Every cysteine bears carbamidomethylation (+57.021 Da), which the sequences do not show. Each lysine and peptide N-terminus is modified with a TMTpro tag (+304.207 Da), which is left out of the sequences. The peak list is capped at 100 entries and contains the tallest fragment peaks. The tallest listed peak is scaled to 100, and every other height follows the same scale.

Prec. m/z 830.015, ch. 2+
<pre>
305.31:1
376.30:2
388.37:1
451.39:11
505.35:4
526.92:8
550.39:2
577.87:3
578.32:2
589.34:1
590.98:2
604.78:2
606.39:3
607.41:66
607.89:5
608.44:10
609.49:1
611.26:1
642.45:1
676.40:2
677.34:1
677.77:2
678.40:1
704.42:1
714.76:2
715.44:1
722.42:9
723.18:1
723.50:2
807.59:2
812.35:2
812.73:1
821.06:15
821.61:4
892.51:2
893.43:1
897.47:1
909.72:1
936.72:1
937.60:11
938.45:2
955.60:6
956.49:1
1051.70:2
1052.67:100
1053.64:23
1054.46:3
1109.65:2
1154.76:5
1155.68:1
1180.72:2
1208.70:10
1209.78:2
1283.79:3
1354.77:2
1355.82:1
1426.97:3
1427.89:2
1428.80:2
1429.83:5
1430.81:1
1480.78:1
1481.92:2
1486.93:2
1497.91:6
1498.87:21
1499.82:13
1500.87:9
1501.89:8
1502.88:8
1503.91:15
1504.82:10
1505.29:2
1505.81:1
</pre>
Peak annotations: 376.30 -> b1 | 451.39 -> y1 | 505.35 -> b2 | 526.92 -> b4²⁺ | 550.39 -> y2 | 577.87 -> y5²⁺ | 607.41 -> y3 | 722.42 -> y4 | 821.06 -> prec-H2O²⁺ | 937.60 -> b3 | 938.45 -> b3 M+1 | 1052.67 -> b4 | 1053.64 -> b4 M+1 | 1109.65 -> b5 | 1154.76 -> y5 | 1155.68 -> y5 M+1 | 1208.70 -> b6 | 1209.78 -> b6 M+1 | 1283.79 -> y6
First choice: AEKN[Deamidated]GVK, probability 0.99
Mods: deamidation on N4
Chemical formula: C55[13C]21H130N12[15N]6O21
Theoretical neutral mass: 1658.0185 Da
Species: Homo sapiens
Neutral mass: 1658.015 Da
Order not fixed by the main ion series: none

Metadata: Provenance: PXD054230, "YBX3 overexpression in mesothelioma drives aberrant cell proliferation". Sample organism: Homo sapiens. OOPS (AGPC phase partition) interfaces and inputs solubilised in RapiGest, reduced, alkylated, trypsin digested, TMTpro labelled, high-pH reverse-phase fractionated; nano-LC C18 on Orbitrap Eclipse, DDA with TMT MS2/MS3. Recorded for this sample: material: cultured cells; mixed conditions: mesothelioma patient-derived cell lines 7T, 8T, 13T and healthy primary control cells. The protease here was trypsin. Fragmentation | CID. Fragment tolerance: 0.5 m/z.